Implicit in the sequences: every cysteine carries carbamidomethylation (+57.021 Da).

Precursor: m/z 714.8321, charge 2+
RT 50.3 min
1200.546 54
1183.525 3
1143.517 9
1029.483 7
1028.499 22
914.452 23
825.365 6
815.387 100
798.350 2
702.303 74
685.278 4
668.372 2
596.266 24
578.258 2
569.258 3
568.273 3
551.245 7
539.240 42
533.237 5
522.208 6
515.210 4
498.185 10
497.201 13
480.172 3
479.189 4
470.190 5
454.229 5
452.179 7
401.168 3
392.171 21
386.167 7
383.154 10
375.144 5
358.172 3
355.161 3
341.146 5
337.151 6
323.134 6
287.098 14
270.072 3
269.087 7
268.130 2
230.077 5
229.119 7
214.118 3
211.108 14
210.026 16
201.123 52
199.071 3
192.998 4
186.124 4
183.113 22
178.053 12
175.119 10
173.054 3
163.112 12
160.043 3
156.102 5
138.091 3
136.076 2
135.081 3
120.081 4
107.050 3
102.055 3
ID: EVGDNVLYFGCR [very strong]
Chemical formula: C62H93N17O20S | Theoretical neutral mass: 1427.6503 Da | Precursor error: -0.5 ppm | Matched intensity: 76% | Bond coverage: 9 of 11 | Measured neutral mass: 1427.650 Da
Labelled peaks: 102.055 is a1, 120.081 is imm. F, 136.076 is imm. Y, 173.054 is internal-GD, 175.119 is y1, 186.124 is internal-NV-CO, 201.123 is a2, 211.108 is b2-H2O, 214.118 is internal-NV, 229.119 is b2, 230.077 is internal-DN, 268.130 is b3-H2O, 287.098 is internal-GDN, 375.144 is y3-NH3, 383.154 is b4-H2O, 386.167 is internal-VGDN, 392.171 is y3, 401.168 is b4, 497.201 is b5-H2O, 498.185 is b5-NH3, 515.210 is b5, 522.208 is y4-NH3, 539.240 is y4, 596.266 is b6-H2O, 685.278 is y5-NH3, 702.303 is y5, 815.387 is y6, 914.452 is y7, 1028.499 is y8, 1143.517 is y9, 1183.525 is y10-NH3, 1200.546 is y10

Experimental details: Proteins were proteolysed with trypsin. Setup: Q Exactive, HCD.